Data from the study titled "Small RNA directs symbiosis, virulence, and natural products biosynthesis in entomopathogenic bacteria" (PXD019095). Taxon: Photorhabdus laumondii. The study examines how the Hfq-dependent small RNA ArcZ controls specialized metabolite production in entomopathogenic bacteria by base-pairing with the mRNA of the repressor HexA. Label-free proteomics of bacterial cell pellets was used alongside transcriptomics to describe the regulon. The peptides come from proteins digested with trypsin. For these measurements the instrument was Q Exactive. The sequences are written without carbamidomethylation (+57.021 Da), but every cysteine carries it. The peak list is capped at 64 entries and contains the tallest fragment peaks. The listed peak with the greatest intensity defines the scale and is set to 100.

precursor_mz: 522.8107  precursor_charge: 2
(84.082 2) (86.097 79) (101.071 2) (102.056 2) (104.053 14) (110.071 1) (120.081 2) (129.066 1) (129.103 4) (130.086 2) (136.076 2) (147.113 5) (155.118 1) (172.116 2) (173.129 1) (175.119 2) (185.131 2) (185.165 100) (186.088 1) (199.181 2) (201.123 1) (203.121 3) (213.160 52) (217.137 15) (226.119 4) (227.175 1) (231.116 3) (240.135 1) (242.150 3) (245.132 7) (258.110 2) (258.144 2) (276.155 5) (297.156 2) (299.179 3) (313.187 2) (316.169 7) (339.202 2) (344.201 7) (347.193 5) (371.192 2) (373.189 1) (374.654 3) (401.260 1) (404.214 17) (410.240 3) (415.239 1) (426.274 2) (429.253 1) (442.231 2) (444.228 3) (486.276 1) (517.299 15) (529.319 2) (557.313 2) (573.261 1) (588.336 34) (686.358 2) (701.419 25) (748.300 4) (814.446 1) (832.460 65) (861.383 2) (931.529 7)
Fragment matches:
  84.082 K-17 immonium
  86.097 L/I immonium
  101.071 internal GA-28
  102.056 E immonium
  104.053 M immonium
  129.066 internal GA
  129.103 y1-18
  130.086 y1-17
  147.113 y1
  185.131 internal LA
  185.165 a2
  203.121 internal VM-28
  213.160 b2
  217.137 internal ML-28
  231.116 internal VM
  242.150 internal ALG
  245.132 internal ML
  258.110 internal GAE
  258.144 y2-18
  276.155 y2
  313.187 internal ALGA
  316.169 internal MLA
  344.201 b3
  347.193 y3
  371.192 internal LGAE
  404.214 y4
  415.239 internal VMLA
  429.253 internal MLAL
  517.299 y5
  588.336 y6
  701.419 y7
  814.446 y8-18
  832.460 y8
  931.529 y9
Candidates:
1. LVMLALGAEK (99%)
Mods: none; Calculated monoisotopic mass: 1043.6049 Da; Mass error: +1.9 ppm; Intensity explained: 90%; Backbone bonds with an ion: 9 of 9; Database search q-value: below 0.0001; From protein: Elongation factor P--(R)-beta-lysine ligase (epmA, Q7MZY6); Protein positions: 304-313; Taxon: Photorhabdus laumondii; Order not shown by the fragments: none